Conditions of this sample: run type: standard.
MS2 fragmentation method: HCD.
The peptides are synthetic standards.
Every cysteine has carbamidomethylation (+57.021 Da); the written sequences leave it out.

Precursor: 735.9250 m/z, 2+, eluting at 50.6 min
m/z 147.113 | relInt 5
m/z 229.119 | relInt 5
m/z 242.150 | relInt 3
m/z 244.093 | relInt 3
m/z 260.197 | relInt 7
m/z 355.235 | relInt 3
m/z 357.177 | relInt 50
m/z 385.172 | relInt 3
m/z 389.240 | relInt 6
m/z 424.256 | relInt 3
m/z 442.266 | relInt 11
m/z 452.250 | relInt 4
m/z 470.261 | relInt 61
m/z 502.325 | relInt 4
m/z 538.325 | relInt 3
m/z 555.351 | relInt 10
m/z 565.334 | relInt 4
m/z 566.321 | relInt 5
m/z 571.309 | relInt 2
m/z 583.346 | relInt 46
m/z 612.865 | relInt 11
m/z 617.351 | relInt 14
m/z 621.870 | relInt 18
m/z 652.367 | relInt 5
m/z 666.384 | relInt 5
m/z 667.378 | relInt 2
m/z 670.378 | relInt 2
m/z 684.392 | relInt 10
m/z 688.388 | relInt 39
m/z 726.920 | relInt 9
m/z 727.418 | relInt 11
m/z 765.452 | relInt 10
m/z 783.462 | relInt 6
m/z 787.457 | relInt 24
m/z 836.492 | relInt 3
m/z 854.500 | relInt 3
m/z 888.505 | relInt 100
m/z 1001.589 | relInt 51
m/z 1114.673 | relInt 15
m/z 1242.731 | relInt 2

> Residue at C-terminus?
Lysine (K)

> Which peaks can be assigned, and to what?
147.113 y1 +K
260.197 y2 +L
389.240 y3 +E
502.325 y4 +L
617.351 y5 +D
688.388 y6 +A
787.457 y7 +V
888.505 y8 +T
1001.589 y9 +I
1114.673 y10 +L
1242.731 y11 +Q
621.870 y11++
229.119 b2 +LD
357.177 b3 +Q
470.261 b4 +L
583.346 b5 +I
684.392 b6 +T
783.462 b7 +V
854.500 b8 +A
670.378 y6-H2O
612.865 y11-H2O++
452.250 b4-H2O
565.334 b5-H2O
566.321 b5-NH3
666.384 b6-H2O
765.452 b7-H2O
836.492 b8-H2O
442.266 a4
555.351 a5
726.920 parent-H2O++
727.418 parent-NH3++
242.150 int. QL
244.093 int. DQ
355.235 int. QLI

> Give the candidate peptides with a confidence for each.
LDQLITVADLELK, probability 99%

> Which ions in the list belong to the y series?
y1, y2, y3, y4, y5, y6, y7, y8, y9, y10 and y11.